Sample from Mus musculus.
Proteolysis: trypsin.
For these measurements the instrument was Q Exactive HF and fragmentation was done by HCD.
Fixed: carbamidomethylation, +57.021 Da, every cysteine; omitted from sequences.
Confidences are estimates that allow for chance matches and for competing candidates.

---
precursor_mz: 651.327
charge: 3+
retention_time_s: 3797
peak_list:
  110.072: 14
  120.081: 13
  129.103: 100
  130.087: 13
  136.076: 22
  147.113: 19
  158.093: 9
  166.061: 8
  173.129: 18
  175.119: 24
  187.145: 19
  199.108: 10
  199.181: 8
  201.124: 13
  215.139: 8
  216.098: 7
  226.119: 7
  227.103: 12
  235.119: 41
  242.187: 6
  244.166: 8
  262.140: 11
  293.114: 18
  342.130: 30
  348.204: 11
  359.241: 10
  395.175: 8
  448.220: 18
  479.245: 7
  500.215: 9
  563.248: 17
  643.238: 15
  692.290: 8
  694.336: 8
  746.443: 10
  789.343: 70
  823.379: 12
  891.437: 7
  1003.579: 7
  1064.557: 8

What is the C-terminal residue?
Lysine, K.

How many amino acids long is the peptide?
The peptide is 16 residues long.

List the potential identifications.
IKPHLMSQEVPEDWDK
Certainty: 99%

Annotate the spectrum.
m/z 129.103: y1-H2O
m/z 789.343: y6
m/z 342.130: internal-PED
m/z 147.113: y1
m/z 448.220: y3
m/z 563.248: y4
m/z 643.238: internal-PEDWD
m/z 110.072: H immonium
m/z 130.087: y1-NH3
m/z 262.140: y2
m/z 348.204: internal-PHL
m/z 395.175: y6²⁺
m/z 1064.557: b9
m/z 694.336: internal-PHLMSQ
m/z 692.290: y5
m/z 216.098: y3-NH3²⁺
m/z 479.245: internal-PHLM
m/z 242.187: b2

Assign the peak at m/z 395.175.
The ion observed at m/z 395.175 is y6²⁺. It represents the last 6 residues (PEDWDK), charge 2+.

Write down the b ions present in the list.
b2 and b9.

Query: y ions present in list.
y1, y2, y3, y4, y5 and y6.